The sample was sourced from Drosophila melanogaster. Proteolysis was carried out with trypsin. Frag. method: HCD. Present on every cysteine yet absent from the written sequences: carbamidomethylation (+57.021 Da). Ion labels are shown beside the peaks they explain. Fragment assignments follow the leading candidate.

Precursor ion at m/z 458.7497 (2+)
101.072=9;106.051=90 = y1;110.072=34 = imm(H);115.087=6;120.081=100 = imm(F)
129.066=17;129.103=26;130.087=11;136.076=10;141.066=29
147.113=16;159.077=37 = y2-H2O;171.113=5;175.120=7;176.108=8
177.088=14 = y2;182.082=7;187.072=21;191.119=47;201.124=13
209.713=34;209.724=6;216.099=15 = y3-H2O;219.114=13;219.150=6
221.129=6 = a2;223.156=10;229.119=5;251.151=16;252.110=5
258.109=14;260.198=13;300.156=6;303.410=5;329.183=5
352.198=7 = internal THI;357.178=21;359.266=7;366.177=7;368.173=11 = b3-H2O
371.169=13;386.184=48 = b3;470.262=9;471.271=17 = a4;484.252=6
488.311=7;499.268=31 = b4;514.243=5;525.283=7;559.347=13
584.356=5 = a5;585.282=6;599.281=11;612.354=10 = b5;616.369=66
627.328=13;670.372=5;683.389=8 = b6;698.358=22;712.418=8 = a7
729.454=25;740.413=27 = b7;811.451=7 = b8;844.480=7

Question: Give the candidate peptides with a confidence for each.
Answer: FTHILAGAS (confidence 99%)

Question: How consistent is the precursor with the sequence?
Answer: Theoretical m/z 458.7480; mass error +3.7 ppm.

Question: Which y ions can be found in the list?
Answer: y1 and y2.

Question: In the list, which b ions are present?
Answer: b3, b4, b5, b6, b7 and b8.